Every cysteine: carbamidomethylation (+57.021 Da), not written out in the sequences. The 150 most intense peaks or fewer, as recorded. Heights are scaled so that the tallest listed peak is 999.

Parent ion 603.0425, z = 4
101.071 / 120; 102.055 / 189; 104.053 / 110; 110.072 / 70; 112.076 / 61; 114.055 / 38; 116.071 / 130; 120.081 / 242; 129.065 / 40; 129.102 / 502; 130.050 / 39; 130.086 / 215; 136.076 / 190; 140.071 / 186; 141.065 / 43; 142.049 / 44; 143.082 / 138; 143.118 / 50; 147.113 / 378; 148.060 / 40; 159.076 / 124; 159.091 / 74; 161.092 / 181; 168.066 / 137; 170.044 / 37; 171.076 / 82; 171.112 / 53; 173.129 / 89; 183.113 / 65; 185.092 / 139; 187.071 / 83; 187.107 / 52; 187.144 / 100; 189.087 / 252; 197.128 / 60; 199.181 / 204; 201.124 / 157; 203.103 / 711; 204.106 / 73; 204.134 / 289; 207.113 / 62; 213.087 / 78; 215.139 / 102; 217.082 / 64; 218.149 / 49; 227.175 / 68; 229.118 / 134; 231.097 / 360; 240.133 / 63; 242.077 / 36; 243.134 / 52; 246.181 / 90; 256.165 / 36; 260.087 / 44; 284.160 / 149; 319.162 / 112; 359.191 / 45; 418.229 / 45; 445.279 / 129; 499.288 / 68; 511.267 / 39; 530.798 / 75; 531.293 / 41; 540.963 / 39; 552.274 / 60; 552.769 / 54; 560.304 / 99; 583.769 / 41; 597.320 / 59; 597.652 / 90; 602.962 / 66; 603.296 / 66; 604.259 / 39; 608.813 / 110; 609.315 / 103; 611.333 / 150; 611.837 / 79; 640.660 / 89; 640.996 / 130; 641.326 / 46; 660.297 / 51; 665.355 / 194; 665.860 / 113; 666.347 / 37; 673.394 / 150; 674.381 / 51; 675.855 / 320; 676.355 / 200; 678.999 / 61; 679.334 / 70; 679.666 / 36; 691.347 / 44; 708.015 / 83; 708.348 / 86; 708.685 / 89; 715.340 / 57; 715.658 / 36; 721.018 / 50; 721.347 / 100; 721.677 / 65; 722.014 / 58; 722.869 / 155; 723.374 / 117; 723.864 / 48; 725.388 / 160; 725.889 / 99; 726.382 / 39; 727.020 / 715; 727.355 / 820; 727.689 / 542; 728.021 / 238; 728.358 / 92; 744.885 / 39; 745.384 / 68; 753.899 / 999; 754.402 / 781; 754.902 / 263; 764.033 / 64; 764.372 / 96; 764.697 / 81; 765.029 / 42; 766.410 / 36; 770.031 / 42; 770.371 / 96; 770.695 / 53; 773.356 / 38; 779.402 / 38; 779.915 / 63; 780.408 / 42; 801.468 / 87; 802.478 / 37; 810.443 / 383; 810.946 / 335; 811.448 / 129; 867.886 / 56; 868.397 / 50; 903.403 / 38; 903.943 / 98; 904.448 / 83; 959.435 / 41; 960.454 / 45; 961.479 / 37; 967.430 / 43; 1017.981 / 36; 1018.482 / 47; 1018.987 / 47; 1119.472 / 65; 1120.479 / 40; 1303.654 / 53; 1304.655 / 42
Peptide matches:
- TEGSDLCDRVSEMQKLDAQVK	0.99
Formula: C97H165N29O38S2
Monoisotopic mass: 2408.1312 Da
Precursor mass error: +4.0 ppm
Share of listed intensity explained: 36%
Observed mass: 2408.141 Da
Residues whose order the peaks leave open: C7-D8, R9-E12, M13-K15, A18-Q19
Peak identities:
y19³⁺ isotope: 727.36
y19³⁺: 727.02
a2: 203.10
y19³⁺ 2nd isotope: 727.69
y1-H2O: 129.10
y1: 147.11
b2: 231.10
y19³⁺ 3rd isotope: 728.02
y1-NH3: 130.09
imm. E: 102.06
y6: 673.39
y16³⁺ isotope: 641.00
y4: 445.28
imm. Q: 101.07
imm. M: 104.05
y5: 560.30
y15²⁺: 903.94
y20³⁺ isotope: 770.37
y2: 246.18
y16³⁺: 640.66
y18³⁺ 2nd isotope: 708.69
y18³⁺ isotope: 708.35
y15²⁺ isotope: 904.45
y18³⁺: 708.02
b2-H2O: 213.09
y9²⁺: 530.80
a2 isotope: 204.11
y17³⁺ isotope: 679.33
y17³⁺: 679.00
y16³⁺ 2nd isotope: 641.33
internal-GSD: 260.09
y20³⁺: 770.03
y17³⁺ 2nd isotope: 679.67
y13²⁺: 766.41
internal-GSD-H2O: 242.08

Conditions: The sample comes from Homo sapiens. Conditions of this sample: material: colorectal tissue, microdissected cells (FFPE); clinical group: adenoma. Cleavage enzyme: trypsin. How were the ions fragmented? By HCD.